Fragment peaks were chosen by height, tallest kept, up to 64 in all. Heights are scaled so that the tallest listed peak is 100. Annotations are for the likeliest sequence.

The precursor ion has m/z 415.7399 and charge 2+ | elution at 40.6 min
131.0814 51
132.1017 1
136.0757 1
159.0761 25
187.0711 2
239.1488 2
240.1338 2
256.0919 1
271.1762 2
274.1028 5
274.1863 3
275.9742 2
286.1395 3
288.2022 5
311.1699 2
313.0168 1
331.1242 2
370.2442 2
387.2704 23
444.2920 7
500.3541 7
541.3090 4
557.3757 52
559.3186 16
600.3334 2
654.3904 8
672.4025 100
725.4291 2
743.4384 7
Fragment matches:
y1: 132.1017
y2: 288.2022
y3: 387.2704
y4: 500.3541
y5: 557.3757
y6: 672.4025
y7: 743.4384
b2: 159.0761
b3: 274.1028
b4: 331.1242
y2-NH3: 271.1762
y3-NH3: 370.2442
y6-H2O: 654.3904
y7-H2O: 725.4291
b3-H2O: 256.0919
a2: 131.0814
int AD: 187.0711
int DGI: 286.1395
Candidate peptides: {"SADGIVRI": 0.99}
Mods: none | Chemical formula: C35H63N11O12 | Precursor error: -0.6 ppm | Share of listed intensity explained: 88% | Cleavages seen: 7 of 7 | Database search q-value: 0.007 | Protein's organism: Homo sapiens | Precursor neutral mass: 829.465 Da | Stretches of unproven order: none

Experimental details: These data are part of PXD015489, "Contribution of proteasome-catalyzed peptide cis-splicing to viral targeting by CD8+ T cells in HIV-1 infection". The origin of the sample is Homo sapiens. Experimental condition: strain: C8166; material: T cell line cells; treatment: HIV-1 IIIB infection; extract: HLA class I-bound peptides (W6/32 immunoprecipitation). No digest: the peptides were measured without adding a protease. Acquisition was done on Orbitrap Fusion Lumos.